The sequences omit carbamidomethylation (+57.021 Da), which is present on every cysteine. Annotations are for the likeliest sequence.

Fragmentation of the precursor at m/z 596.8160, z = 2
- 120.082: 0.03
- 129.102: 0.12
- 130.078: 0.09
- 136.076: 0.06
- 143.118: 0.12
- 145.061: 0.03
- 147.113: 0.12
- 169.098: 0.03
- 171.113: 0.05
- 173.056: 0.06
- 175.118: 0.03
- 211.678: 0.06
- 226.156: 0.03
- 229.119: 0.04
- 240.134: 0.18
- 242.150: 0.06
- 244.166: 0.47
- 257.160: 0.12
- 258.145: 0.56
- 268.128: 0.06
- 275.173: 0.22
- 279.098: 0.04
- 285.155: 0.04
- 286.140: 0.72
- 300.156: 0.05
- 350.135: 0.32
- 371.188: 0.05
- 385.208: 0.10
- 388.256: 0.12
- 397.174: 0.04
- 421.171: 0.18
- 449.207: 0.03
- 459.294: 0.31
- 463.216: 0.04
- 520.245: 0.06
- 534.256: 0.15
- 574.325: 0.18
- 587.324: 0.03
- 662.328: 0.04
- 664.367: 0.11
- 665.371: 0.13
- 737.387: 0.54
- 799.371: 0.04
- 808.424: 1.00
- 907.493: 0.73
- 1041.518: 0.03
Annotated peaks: y1 +K at 147.113, y2 +Q at 275.173, y3 +L at 388.256, y4 +A at 459.294, y5 +D at 574.325, y6 +Y at 737.387, y7 +A at 808.424, y8 +V at 907.493, b2 +N[Deamidated]G at 173.056, b3 +I at 286.140, b4 +V at 385.208, y1-H2O at 129.102, y2-H2O at 257.160, b3-H2O at 268.128, a2 at 145.061, a3 at 258.145, int. GI-CO at 143.118, int. GI at 171.113, int. LQ at 242.150, int. YD at 279.098, int. DAL at 300.156, int. AYD at 350.135, int. AYDA at 421.171, int. VAYD at 449.207, Y immonium at 136.076
Best hit: N[Deamidated]GIVAYDALQK
Confidence: 0.98
Other contenders: nothing close
Chemical formula: C53H85N13O18 | Calculated monoisotopic mass: 1191.6136 Da | Error: +3.3 ppm | Intensity explained: 77% | Bond coverage: 9 of 10 | From protein: CydA, cytochrome d ubiquinol oxidase, subunit I (cydA, Q577R6) | Organism: Brucella abortus | Residues whose order the peaks leave open: N1-G2

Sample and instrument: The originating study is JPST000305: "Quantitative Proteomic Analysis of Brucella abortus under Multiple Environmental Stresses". The sample was sourced from Brucella abortus. The sample: strain: 104-M; material: cells. Digestion: trypsin. Source instrument: Q Exactive.